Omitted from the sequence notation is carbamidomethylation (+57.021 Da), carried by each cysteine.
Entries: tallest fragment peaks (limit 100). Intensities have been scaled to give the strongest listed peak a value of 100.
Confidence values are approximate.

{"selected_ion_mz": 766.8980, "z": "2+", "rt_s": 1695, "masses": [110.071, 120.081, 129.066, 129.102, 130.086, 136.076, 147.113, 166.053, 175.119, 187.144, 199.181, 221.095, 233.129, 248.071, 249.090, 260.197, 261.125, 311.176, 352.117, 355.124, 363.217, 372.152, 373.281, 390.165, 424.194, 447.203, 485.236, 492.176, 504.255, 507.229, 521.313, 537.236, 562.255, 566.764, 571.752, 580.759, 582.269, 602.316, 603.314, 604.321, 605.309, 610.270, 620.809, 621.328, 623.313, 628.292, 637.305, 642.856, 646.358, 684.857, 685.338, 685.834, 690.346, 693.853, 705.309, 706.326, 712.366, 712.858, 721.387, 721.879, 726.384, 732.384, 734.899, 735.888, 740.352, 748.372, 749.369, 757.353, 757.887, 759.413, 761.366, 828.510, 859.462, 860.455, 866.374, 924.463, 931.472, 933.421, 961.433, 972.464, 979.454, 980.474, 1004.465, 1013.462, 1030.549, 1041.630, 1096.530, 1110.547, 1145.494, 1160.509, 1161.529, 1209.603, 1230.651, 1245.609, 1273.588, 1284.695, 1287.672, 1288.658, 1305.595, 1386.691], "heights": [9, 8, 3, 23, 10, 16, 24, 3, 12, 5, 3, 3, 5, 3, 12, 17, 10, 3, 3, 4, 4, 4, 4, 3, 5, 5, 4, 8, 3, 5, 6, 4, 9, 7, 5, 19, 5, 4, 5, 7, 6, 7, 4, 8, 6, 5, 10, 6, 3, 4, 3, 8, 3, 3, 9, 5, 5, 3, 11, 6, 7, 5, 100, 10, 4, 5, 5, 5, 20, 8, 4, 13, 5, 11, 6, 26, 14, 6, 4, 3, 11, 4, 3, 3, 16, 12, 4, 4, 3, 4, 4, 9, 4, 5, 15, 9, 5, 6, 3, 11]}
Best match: M[+15.9949]TGADGRPPNFLLK (confidence 99%)
PTMs: oxidation on M1
Calculated monoisotopic mass: 1531.7817 Da
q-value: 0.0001
Residues the ladder does not order: M1-T2, G3-D5, G6-R7, P8-N10
Peak annotations:
ion	m/z
y1 +K	147.113
y2 +L	260.197
y3 +L	373.281
y7	828.510
y9 +GR	1041.630
y9²⁺	521.313
y12 +GAD	1284.695
y12²⁺	642.856
b2 +M[+15.9949]T	249.090
b5 +GAD	492.176
b7 +GR	705.309
b10 +PPN	1013.462
b10²⁺	507.229
b11 +F	1160.509
b11²⁺	580.759
b12 +L	1273.588
b12²⁺	637.305
b13 +L	1386.691
b13²⁺	693.853
y1-H2O	129.102
y1-NH3	130.086
y13-NH3²⁺	684.857
b11-H2O²⁺	571.752
b12-CH4SO	1209.603
b12-H2O²⁺	628.292
b13-NH3²⁺	685.338
a2	221.095
a12	1245.609
parent-CH4SO²⁺	734.899
parent-H2O²⁺	757.887
immonium F	120.081

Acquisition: The sample was sourced from Scophthalmus maximus. Sample details: material: liver lipid droplets; time: 48 hours post-injection; treatment: PBS injection (control). The sample was digested using trypsin. Instrument: Q Exactive HF; fragmentation: HCD.